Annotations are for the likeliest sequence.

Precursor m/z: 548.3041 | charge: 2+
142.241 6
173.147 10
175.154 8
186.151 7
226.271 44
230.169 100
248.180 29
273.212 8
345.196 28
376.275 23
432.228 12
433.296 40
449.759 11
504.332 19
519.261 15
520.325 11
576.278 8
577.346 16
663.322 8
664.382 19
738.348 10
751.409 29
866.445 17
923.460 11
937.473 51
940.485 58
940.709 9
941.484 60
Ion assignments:
  230.17 cleaved tag
  345.20 b1
  376.28 y1
  432.23 b2
  433.30 y2
  520.33 y3
  576.28 b4
  663.32 b5
  664.38 y5
  751.41 y6
Matches: {"(+229.16)-DSGSSGK(+229.16)": "high"}
Modifications: a TMT 6/10/11-plex tag on the N-terminus and a TMT 6/10/11-plex tag on K7
Chemical formula: C39[13C]8H80N10[15N]2O17
Precursor mass error: -3.4 ppm
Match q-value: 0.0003

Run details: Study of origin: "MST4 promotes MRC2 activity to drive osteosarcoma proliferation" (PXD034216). Organism: Homo sapiens. Recorded for this sample: strain: SaOS-2; material: osteosarcoma cells; tmt mix: MST4 overexpression and empty vector control, three replicates each. Digest: trypsin. Instrument: Orbitrap Fusion, HCD.